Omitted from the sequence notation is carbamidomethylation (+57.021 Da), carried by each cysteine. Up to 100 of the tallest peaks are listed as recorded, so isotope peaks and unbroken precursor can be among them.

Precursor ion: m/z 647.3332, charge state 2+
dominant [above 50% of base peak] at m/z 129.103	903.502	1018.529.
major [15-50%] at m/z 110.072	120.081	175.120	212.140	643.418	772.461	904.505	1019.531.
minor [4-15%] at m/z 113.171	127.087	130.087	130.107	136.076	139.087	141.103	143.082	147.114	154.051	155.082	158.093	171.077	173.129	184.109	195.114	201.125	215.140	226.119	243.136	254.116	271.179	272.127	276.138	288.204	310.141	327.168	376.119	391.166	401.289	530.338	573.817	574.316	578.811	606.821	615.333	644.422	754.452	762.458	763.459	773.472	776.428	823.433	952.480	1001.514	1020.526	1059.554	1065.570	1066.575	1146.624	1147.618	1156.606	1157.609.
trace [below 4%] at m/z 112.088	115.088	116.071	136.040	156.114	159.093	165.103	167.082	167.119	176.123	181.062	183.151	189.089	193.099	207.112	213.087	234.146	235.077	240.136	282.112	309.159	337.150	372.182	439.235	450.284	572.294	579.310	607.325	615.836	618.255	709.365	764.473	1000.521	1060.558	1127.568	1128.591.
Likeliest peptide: M(+15.99)KDMELELLR [0.99]
Molecular formula: C54H96N14O18S2 | Monoisotopic mass: 1292.6468 Da | Mass error: +3.9 ppm | Protein's organism: Homo sapiens
Fragment matches:
1018.53 → y8
903.50 → y7
1019.53 → y8 13C
175.12 → y1
643.42 → y5
212.14 → b2-CH4SO
772.46 → y6
904.51 → y7 13C
401.29 → y3
276.14 → b2
391.17 → b3
530.34 → y4
1146.62 → y9
644.42 → y5 13C
327.17 → b3-CH4SO
158.09 → y1-NH3
288.20 → y2
1147.62 → y9 13C
573.82 → y9++
243.14 → int. EL
1020.53 → y8 13C2
615.33 → precursor-CH4SO++
754.45 → y6-H2O
376.12 → int. DME
574.32 → y9++ 13C
271.18 → y2-NH3
215.14 → int. EL-CO
1000.52 → y8-H2O
112.09 → imm R-NH3
176.12 → y1 13C
615.84 → precursor-CH4SO++ 13C

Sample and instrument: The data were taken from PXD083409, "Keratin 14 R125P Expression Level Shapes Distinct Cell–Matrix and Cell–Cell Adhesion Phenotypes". Source organism: Homo sapiens. The protein sample was treated with trypsin for digestion. The peptides were measured on Q Exactive HF.